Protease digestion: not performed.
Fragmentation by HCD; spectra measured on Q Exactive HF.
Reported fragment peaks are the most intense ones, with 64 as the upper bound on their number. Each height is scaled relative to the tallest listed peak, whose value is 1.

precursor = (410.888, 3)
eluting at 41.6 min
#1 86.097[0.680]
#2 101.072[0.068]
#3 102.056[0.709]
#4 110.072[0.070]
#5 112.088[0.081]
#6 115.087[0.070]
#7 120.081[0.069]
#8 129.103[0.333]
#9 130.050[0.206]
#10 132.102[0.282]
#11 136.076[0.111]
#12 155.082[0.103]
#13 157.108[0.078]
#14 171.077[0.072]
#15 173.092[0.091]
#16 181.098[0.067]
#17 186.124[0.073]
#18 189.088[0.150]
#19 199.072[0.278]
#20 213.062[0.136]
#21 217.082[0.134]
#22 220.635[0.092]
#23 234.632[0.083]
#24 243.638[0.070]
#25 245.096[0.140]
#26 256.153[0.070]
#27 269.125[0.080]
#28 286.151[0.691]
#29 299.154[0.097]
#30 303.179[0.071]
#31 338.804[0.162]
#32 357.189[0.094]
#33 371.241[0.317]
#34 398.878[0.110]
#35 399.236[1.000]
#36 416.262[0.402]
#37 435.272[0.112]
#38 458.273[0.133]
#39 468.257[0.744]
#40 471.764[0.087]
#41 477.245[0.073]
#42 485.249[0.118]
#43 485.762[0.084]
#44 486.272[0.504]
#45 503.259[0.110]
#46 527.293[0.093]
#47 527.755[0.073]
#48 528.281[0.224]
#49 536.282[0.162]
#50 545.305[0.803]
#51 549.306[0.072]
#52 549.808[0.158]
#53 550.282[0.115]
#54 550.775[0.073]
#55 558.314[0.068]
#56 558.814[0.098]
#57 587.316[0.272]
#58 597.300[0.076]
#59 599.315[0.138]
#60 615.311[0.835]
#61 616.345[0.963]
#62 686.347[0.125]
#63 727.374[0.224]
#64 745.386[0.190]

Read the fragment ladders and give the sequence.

The precursor is at m/z 410.888, its charge is 3+, and its neutral mass is 1229.642 Da.

y series from the C-terminal end, starting value H2O + H+ (19.018):
y1 132.102: +113.084 = L/I
y3 416.262: +284.160 = a gap consistent with Q + R
y4 545.305: +129.043 = E
y5 616.345: +71.040 = A
y6 745.386: +129.041 = E
Going from the last y ion to the whole peptide (MH+): 485.26 = a stretch that the mass alone does not identify

b-ion series, N-terminus onward, starting at 1.007 (a proton):
b2 286.151: +285.144 = a gap consistent with E + R, or V + W
b3 399.236: +113.085 = L/I
b4 486.272: +87.036 = S
b5 615.311: +129.039 = E
b6 686.347: +71.036 = A

Together the steps give [gap 285.144]LSEAE[gap 284.160]L, with each open stretch written as its mass. Each L may be isoleucine.

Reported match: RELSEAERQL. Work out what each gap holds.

RE accounts for the 285.144 gap (calc. 285.144).
RQ accounts for the 284.160 gap (calc. 284.160).
Its calculated mass is 1229.636 Da, and the precursor gives 1229.642.

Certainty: almost certain
Fragment matches: 399.236 b3; 616.345 y5; 615.311 b5; 545.305 y4; 468.257 b4-18; 102.056 immonium E; 286.151 b2; 86.097 immonium L/I; 486.272 b4; 416.262 y3; 371.241 a3; 132.102 y1; 199.072 internal-SE-18; 587.316 a5; 727.374 y6-18; 528.281 y4-17; 745.386 y6; 189.088 internal-SE-28; 599.315 y5-17; 217.082 internal-SE; 458.273 a4; 686.347 b6; 485.249 internal-AERQ; 550.282 b9^2+; 299.154 b5-18^2+; 357.189 internal-AER; 527.293 y4-18; 234.632 b4-18^2+; 112.088 immonium R-17; 269.125 b2-17; 597.300 b5-18; 477.245 b8-18^2+; 243.638 b4^2+; 101.072 immonium Q